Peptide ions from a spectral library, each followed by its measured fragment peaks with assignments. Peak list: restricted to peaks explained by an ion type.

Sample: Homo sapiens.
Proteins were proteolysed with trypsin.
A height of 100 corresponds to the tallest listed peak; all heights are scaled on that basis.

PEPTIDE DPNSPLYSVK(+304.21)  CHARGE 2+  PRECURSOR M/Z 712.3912
136.076 10 immonium Y
183.149 48 PL-CO internal
185.092 40 a2
202.082 11 NS internal
211.144 37 PL internal
212.103 36 PN internal
280.166 11 SPL-H2O internal
298.176 12 SPL internal
299.135 26 a3
305.215 13 tag ion
309.119 17 b3-H2O
327.130 25 b3
374.207 9 PLY internal
386.167 8 a4
396.151 18 b4-H2O
414.162 24 b4
451.320 100 y1
461.240 7 SPLY internal
493.204 5 b5-H2O
494.187 5 b5-NH3
550.389 41 y2
637.420 83 y3
800.484 63 y4
913.567 14 y5
1010.621 29 y6
Chance of being right: 99%

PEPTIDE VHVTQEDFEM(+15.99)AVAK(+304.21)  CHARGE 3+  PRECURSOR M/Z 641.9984
102.055 21 immonium E
110.072 41 immonium H
120.081 56 immonium F
191.085 9 M(+15.99)A-CO internal
209.140 10 a2
219.080 7 M(+15.99)A internal
230.113 6 TQ internal
237.135 59 b2
259.075 11 EM(+15.99)-H2O internal
277.085 15 EM(+15.99) internal
277.118 9 FE internal
305.214 11 tag ion
336.203 34 b3
437.248 6 b4
451.320 65 y1
522.357 100 y2
565.309 8 b5
621.425 24 y3
692.463 7 y4
694.351 11 b6
809.379 29 b7
956.448 10 b8
1085.493 7 b9
Chance of being right: 99%

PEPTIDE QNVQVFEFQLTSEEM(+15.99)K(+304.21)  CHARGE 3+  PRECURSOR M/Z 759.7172
101.071 27 a1
102.055 12 immonium E
120.081 100 immonium F
171.076 10 TS-H2O internal
189.087 11 TS internal
217.082 11 SE internal
225.098 15 b2-H2O
228.134 18 VQ internal
243.109 22 b2
276.134 30 FQ internal
305.214 14 tag ion
324.167 9 b3-H2O
325.151 26 b3-NH3
342.177 25 b3
451.320 65 y1
452.225 14 b4-H2O
453.208 20 b4-NH3
470.236 12 b4
534.357 41 y2-CH4SO
551.294 10 b5-H2O
569.305 10 b5
598.355 21 y2
663.400 20 y3-CH4SO
709.388 8 y3-H2O
727.398 11 y3
792.442 9 y4-CH4SO
845.414 10 b7
879.474 14 y5-CH4SO
980.523 9 y6-CH4SO
Chance of being right: 99%

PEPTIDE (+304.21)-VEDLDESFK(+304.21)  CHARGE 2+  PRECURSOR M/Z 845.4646
120.081 11 immonium F
305.214 98 tag ion
376.288 56 a1
404.283 81 b1
451.320 83 y1
533.326 31 b2
581.360 13 y2-NH3
598.388 39 y2
648.352 100 b3
685.420 45 y3
761.437 24 b4
796.451 13 y4-H2O
814.463 43 y4
876.464 76 b5
929.488 22 y5
977.515 11 a6
1005.505 39 b6
1042.573 21 y6
1074.528 12 b7-H2O
1092.537 24 b7
1157.606 12 y7
1221.598 8 b8-H2O
1239.606 11 b8
1286.641 13 y8
Chance of being right: 99%

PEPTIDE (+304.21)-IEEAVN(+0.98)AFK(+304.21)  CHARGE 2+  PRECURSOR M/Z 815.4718
120.081 9 immonium F
305.214 62 tag ion
390.304 43 a1
418.298 71 b1
451.320 72 y1
519.346 6 a2
547.341 39 b2
598.388 41 y2
648.389 13 a3
669.426 100 y3
676.384 59 b3
719.424 9 a4
747.421 76 b4
767.424 6 y4-NH3
784.452 64 y4
818.494 10 a5
846.490 40 b5
883.521 10 y5
954.560 8 y6
961.515 45 b6
1032.554 14 b7
1179.628 6 b8
1212.643 6 y8
Chance of being right: 99%